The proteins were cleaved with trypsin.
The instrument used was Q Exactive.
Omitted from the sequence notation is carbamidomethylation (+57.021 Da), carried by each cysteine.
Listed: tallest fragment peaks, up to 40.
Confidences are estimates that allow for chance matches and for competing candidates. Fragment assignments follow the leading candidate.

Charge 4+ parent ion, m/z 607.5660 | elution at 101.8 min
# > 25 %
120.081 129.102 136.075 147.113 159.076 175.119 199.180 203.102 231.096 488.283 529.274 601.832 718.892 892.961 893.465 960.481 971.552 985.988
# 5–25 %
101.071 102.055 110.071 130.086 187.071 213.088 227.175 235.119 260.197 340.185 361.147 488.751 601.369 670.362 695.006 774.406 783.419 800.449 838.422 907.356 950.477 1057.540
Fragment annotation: y1 175.119, y5(2+) 340.185, y8(2+) 488.751, y10(2+) 601.832, y11(2+) 670.362, y12(2+) 718.892, y15(2+) 892.961, y16(2+) 950.477, y17(2+) 985.988, b2 227.175, y13-NH3(2+) 774.406, a2 199.180, int(AD-CO) 159.076, int(AD) 187.071, int(TE-CO) 203.102, int(TE-H2O) 213.088, int(TE) 231.096, int(PH) 235.119, immonium Q 101.071, immonium E 102.055, immonium H 110.071, immonium Y 136.075, y15(2+) iso1 893.465
Likeliest peptide: LITEADGYQPHLIAPEQGYRR, probability 0.99
PTMs: none | Formula: C108H167N31O33 | Theoretical neutral mass: 2426.2343 Da | Error: +0.3 ppm | Bond coverage: 10 of 20 | Source protein: Dynamin-related protein (SHCRBa_165_I15_R_180, A0A059Q333) | Order not fixed by the main ion series: T3-E4, G7-Q9, A14-E16, Q17-R20